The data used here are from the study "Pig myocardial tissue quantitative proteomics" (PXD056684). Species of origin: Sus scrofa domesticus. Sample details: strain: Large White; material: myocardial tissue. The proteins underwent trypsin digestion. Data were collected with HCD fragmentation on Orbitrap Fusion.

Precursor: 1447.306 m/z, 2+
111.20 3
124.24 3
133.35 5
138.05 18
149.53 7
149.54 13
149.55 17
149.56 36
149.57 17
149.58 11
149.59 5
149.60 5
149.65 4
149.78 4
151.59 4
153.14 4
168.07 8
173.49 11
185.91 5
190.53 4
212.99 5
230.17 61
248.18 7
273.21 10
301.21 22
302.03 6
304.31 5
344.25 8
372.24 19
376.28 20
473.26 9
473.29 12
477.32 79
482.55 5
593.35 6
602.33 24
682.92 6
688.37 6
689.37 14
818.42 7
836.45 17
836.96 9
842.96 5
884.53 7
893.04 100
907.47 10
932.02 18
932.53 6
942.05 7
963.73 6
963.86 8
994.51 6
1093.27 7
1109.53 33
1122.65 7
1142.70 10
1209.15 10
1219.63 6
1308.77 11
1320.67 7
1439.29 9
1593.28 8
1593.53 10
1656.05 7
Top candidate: [TMT6plex]-AATESFASDPILYRPVAVALDTK[TMT6plex]
Match confidence: 99%
Calculated monoisotopic mass: 2892.6003 Da | Matched intensity: 55% | Bond coverage: 11 of 22 | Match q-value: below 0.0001 | Taxon: Sus scrofa | Precursor neutral mass: 2892.597 Da
Interpreted peaks:
111.20 3 ?
124.24 3 ?
133.35 5 ?
138.05 18 ?
149.53 7 ?
149.54 13 ?
149.55 17 ?
149.56 36 ?
149.57 17 ?
149.58 11 ?
149.59 5 ?
149.60 5 ?
149.65 4 ?
149.78 4 ?
151.59 4 ?
153.14 4 ?
168.07 8 ?
173.49 11 ?
185.91 5 ?
190.53 4 ?
212.99 5 ?
230.17 61 whole tag
248.18 7 ?
273.21 10 a(1)
301.21 22 b(1)
302.03 6 ?
304.31 5 ?
344.25 8 a(2)
372.24 19 b(2)
376.28 20 y(1)
473.26 9 ?
473.29 12 b(3)
477.32 79 y(2)
482.55 5 ?
593.35 6 ?
602.33 24 b(4)
682.92 6 ?
688.37 6 ?
689.37 14 b(5)
818.42 7 b(6)-H2O
836.45 17 ?
836.96 9 ?
842.96 5 ?
884.53 7 y(14)-NH3++
893.04 100 y(14)++
907.47 10 b(7)
932.02 18 ?
932.53 6 ?
942.05 7 y(15)-NH3++
963.73 6 ?
963.86 8 ?
994.51 6 b(8)
1093.27 7 ?
1109.53 33 b(9)
1122.65 7 ?
1142.70 10 y(9)
1209.15 10 b(21)++
1219.63 6 ?
1308.77 11 ?
1320.67 7 ?
1439.29 9 ?
1593.28 8 ?
1593.53 10 ?
1656.05 7 ?